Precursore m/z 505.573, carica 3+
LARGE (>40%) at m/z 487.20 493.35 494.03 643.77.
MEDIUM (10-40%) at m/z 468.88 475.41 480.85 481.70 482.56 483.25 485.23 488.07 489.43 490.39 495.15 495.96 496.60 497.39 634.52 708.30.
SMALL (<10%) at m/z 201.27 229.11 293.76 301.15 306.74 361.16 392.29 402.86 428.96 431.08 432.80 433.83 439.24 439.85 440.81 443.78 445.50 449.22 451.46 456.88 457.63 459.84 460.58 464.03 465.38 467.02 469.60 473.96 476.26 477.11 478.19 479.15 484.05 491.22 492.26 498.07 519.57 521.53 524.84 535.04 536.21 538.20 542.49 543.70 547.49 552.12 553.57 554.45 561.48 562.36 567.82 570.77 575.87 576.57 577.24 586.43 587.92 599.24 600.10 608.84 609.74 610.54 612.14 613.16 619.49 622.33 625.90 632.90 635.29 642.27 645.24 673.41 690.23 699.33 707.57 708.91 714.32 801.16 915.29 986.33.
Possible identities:
1. VEYHAGGSTQNSMK[Label:13C(6)] (prob. 99%)
Modifications: a heavy SILAC label on K14; Monoisotopic mass: 1513.6927 Da; Share of listed intensity explained: 21%; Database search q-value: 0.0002; Protein match: Adenosine kinase (Adk, P55264); Species: Mus musculus; Measured neutral mass: 1513.697 Da
Assigned peaks: 493.35 y(10)++, 643.77 y(12)++, 708.30 y(13)++, 485.23 y(4), 229.11 b(2)

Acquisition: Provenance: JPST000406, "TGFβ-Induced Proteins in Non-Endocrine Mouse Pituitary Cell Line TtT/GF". Species sampled: Mus musculus. The study asks which proteins are induced by TGFβ in the mouse pituitary cell line TtT/GF, which has folliculostellate and pericyte-like properties. SILAC was used: vehicle-treated cells in light medium were mixed with heavy-labelled cells treated with TGFβ or with the TGFβ receptor I inhibitor SB431542, in three experiments, with fractionated samples measured twice. TtT/GF cells SILAC-labelled (light Arg/Lys vs 13C6 Arg/Lys); vehicle (light) mixed with TGFβ or SB431542 (heavy) samples; proteins fractionated into about 24 fractions; LC-MS/MS on LTQ Orbitrap. Conditions of this sample: strain: TtT/GF; material: cultured cells; silac mix: vehicle (light) and TGFβ (heavy); fraction: fraction 16. Peptides were produced with trypsin as the protease. The data come from LTQ Orbitrap. Low-resolution MS/MS; allow 0.5 m/z on fragment masses.